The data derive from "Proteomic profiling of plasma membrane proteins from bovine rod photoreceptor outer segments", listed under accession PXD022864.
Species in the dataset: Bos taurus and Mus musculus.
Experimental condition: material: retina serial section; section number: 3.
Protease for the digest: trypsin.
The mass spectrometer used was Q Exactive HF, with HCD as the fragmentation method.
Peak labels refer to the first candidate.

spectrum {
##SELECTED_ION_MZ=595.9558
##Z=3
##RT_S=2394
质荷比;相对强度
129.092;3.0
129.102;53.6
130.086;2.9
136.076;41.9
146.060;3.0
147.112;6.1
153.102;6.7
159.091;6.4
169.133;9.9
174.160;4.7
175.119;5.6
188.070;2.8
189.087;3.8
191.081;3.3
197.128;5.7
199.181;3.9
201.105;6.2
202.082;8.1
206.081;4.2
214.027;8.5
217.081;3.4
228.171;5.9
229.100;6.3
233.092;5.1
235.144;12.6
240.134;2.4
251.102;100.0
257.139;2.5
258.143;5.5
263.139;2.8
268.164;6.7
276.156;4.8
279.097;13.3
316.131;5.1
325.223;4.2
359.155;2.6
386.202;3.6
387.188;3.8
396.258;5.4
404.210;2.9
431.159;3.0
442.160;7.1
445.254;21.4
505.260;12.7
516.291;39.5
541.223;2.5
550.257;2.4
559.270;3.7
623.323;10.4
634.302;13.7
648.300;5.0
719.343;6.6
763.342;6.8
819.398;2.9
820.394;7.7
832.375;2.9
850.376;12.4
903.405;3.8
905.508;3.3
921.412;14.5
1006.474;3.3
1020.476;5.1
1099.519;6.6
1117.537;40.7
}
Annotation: 147.112 [y1 +K], 276.156 [y2 +E], 404.210 [y3 +Q], 505.260 [y4 +T], 634.302 [y5 +E], 763.342 [y6 +E], 850.376 [y7 +S], 921.412 [y8 +A], 1020.476 [y9 +V], 1117.537 [y10 +P], 559.270 [y10++], 623.323 [y11++ +K], 279.097 [b2 +DY], 442.160 [b3 +Y], 541.223 [b4 +V], 129.102 [y1-H2O], 130.086 [y1-NH3], 258.143 [y2-H2O], 386.202 [y3-H2O], 387.188 [y3-NH3], 832.375 [y7-H2O], 903.405 [y8-H2O], 1099.519 [y10-H2O], 550.257 [y10-H2O++], 1006.474 [b9-NH3], 251.102 [a2], 169.133 [internal PV-CO], 189.087 [internal SE-CO], 197.128 [internal PV], 217.081 [internal SE], 228.171 [internal VK], 235.144 [internal YV-CO], 263.139 [internal YV], 268.164 [internal PVA], 325.223 [internal VKP], 359.155 [internal ETQ], 396.258 [internal KPVA], 136.076 [Imm-Y]
Candidate peptides: {"DYYVKPVASEETQEK": "almost certain, 99%"}
Error: -0.7 ppm; Cleavages seen: 13 of 14; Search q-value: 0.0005; Organism: Mus musculus; Observed mass: 1784.846 Da; Specificity: one end was not made by the enzyme; Stretches of unproven order: D1-Y2